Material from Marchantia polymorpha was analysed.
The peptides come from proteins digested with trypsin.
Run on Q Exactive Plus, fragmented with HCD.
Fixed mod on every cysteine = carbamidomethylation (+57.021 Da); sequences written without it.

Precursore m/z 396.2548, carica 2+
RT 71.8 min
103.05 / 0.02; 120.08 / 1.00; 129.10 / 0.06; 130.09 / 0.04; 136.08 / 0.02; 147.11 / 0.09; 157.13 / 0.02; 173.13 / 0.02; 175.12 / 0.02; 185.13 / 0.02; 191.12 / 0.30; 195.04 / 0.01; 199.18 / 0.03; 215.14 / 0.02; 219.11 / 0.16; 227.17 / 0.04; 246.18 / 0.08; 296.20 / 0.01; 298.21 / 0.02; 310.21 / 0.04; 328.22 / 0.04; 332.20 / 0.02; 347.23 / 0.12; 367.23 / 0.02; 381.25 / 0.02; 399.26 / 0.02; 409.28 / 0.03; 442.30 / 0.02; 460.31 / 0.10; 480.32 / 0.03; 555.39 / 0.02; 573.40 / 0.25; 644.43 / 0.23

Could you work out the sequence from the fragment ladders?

At charge 2+, a precursor m/z of 396.2548 gives a neutral mass of 790.495 Da.

The y series is read from the C-terminus and starts from water plus a proton (19.018):
y1 147.11: +128.09 = K
y2 246.18: +99.07 = V
y3 347.23: +101.05 = T
y4 460.31: +113.08 = L/I
y5 573.40: +113.09 = L/I
y6 644.43: +71.03 = A
Last y ion to MH+: 147.07 = F

The b ions, taken from the N-terminus, build up from a proton (1.007):
b2 219.11: +218.10 = a gap that could be A + F
b3 332.20: +113.09 = L/I

The spectrum is assigned to FALLTVK, calculated mass 790.495 Da. The masses do not tell L from I, so that choice is not read from the ladders.

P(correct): 0.99
Fragment annotation: 120.08 [imm(F)], 129.10 [y_1-H2O], 130.09 [y_1-NH3], 147.11 [y_1], 157.13 [int AL-CO], 185.13 [int AL], 191.12 [a_2], 199.18 [int LL-CO], 215.14 [int LT], 219.11 [b_2], 227.17 [int LL], 246.18 [y_2], 298.21 [int ALL], 310.21 [int LLT-H2O], 328.22 [int LLT], 332.20 [b_3], 347.23 [y_3], 399.26 [int ALLT], 442.30 [y_4-H2O], 460.31 [y_4], 555.39 [y_5-H2O], 573.40 [y_5], 644.43 [y_6]